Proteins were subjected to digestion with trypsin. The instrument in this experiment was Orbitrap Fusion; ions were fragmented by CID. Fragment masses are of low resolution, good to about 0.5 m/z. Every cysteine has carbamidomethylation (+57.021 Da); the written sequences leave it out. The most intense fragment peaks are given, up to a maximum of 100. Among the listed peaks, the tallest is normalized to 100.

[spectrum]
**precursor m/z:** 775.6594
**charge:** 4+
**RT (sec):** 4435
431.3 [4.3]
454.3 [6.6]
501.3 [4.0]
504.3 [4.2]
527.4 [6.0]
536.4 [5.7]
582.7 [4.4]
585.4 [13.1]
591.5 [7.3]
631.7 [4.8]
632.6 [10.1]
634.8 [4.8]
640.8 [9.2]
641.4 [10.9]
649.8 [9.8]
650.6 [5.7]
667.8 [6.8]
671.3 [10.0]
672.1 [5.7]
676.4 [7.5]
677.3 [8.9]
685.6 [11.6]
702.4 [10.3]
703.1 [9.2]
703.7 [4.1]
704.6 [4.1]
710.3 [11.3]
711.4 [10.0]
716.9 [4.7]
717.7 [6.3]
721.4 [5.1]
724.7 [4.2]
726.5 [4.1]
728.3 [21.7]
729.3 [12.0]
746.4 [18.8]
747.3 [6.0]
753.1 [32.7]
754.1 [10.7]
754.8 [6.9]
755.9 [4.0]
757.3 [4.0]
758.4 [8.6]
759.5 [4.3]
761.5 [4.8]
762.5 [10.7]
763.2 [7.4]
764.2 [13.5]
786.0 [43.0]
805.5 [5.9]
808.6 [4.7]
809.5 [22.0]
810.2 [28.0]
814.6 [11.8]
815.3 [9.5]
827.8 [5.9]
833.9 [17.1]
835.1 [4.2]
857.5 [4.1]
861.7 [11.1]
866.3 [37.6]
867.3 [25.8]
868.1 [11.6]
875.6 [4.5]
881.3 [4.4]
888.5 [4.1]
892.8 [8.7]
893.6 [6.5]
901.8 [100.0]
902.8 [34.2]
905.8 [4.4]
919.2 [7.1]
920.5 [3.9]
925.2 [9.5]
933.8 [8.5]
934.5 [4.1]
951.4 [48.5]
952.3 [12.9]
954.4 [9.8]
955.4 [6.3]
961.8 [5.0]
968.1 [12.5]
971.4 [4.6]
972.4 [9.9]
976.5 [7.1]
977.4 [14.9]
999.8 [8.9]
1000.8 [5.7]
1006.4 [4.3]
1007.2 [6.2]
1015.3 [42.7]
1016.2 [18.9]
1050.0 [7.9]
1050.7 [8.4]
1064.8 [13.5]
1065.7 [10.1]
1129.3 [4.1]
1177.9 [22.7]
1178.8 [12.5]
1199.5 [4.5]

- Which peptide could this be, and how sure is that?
  QAEGDTGSPEVQVALLTFNINKLQDHFK
Conf.: 99%

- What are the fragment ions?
  901.8 [y15 2+], 951.4 [y16 2+], 1015.3 [y17 2+], 866.3 [y14 2+], 753.1 [y12 2+ or y19 3+], 1177.9 [y20 2+], 728.3 [b8-H2O], 746.4 [b8], 1064.8 [y18 2+], 729.3 [b8-H2O M+1], 685.6 [b14 2+], 710.3 [y18 3+], 702.4 [y11 2+], 972.4 [b10], 954.4 [b10-H2O], 747.3 [b8 M+1], 1199.5 [b12], 431.3 [y3], 501.3 [b5]

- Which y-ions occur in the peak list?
  y3, y11, y14, y15, y16, y17, y18 and y20.